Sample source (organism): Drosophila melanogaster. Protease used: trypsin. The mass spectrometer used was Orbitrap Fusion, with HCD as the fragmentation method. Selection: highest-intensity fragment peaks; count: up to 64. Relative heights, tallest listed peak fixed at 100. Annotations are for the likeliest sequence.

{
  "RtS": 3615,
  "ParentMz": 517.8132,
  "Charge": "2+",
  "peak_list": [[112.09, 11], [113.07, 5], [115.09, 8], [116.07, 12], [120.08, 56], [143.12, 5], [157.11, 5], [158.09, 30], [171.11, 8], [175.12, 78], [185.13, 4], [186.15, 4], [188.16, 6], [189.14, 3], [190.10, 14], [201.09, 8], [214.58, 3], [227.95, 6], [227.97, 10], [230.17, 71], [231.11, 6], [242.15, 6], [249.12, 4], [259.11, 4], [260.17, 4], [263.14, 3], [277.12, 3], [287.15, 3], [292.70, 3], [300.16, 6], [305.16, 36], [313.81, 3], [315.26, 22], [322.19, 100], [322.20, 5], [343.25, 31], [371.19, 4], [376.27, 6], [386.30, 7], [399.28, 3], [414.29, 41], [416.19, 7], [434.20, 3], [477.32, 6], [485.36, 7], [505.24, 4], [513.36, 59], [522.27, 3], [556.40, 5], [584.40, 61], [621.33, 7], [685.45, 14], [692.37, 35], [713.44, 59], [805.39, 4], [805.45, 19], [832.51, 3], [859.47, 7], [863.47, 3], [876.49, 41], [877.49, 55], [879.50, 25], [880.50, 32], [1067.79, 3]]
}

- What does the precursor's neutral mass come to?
  1033.612 Da, the result of (m/z minus 1.00728) times 2.

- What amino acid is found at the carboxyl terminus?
  Arginine [R].

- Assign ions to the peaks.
  112.09 = immonium R-NH3 | 120.08 = immonium F | 143.12 = internal AV-CO | 157.11 = y_1-H2O | 158.09 = y_1-NH3 | 171.11 = internal AV | 175.12 = y_1 | 201.09 = internal AE | 230.17 = intact tag | 242.15 = internal AVA | 249.12 = internal EF-CO | 259.11 = internal EF-H2O | 277.12 = internal EF | 300.16 = internal VAE | 305.16 = y_2-NH3 | 315.26 = a_1 | 322.19 = y_2 | 343.25 = b_1 | 371.19 = internal AVAE | 386.30 = a_2 | 414.29 = b_2 | 434.20 = y_3-NH3 | 485.36 = a_3 | 505.24 = y_4-NH3 | 513.36 = b_3 | 522.27 = y_4 | 556.40 = a_4 | 584.40 = b_4 | 621.33 = y_5 | 685.45 = a_5 | 692.37 = y_6 | 713.44 = b_5

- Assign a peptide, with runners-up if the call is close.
  [TMT6plex]-LAVAEFR
Assignment confidence: very high

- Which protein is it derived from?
  Hsc70Cb, isoform G (Hsp110, M9MSL3), residues 708 to 714.

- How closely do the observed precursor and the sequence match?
  That is an error of -0.5 ppm, since the calculated m/z is 517.8134.